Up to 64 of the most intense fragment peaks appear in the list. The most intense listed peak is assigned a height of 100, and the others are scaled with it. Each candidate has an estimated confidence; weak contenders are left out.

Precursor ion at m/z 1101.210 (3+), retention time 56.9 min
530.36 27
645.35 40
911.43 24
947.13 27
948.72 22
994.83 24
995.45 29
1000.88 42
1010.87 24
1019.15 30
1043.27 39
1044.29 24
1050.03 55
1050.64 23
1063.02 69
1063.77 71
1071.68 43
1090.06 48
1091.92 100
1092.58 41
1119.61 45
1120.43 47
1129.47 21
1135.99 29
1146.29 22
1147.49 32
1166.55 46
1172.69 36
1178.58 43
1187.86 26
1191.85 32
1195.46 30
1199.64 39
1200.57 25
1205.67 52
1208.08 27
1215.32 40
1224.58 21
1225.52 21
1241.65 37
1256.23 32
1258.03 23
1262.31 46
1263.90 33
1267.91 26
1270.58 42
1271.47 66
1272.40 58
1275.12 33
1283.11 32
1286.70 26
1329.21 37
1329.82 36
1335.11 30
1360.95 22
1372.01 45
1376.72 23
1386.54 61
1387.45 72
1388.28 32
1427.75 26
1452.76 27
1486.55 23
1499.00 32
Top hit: N(+0.98)GFIQSLKDDPSQSANVLGEAQKLN(+0.98)DSQAPK
ID confidence: 0.45
Not ruled out: N(+0.98)GFIQSLKDDPSQSAN(+0.98)VLGEAQKLNDSQAPK, probability 0.05; NGFIQSLKDDPSQSAN(+0.98)VLGEAQKLN(+0.98)DSQAPK, probability 0.05; N(+0.98)GFIQSLKDDPSQSANVLGEAQ(+0.98)KLNDSQAPK, probability 0.05
Measured neutral mass: 3300.608 Da
Peak annotations for the first candidate:
ion	m/z
y21^2	1091.92
y30^3	1063.02
y24^2 or b24^2	1271.47
y13 or b26^2	1386.54
b10	1119.61
b23^2	1215.32
y6	645.35
b25^2	1329.21
y12	1329.82
y5	530.36
y28^3	994.83
y10	1129.47

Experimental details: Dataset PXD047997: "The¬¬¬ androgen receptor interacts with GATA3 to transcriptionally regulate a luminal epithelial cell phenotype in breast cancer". The material is from Homo sapiens. Conditions of this sample: material: breast cancer cell line chromatin; extract: chromatin immunoprecipitation (RIME). The sample was digested using trypsin. Note that the data were acquired on LTQ Orbitrap Velos with CID fragmentation. Fragment masses are of low resolution, good to about 0.5 m/z.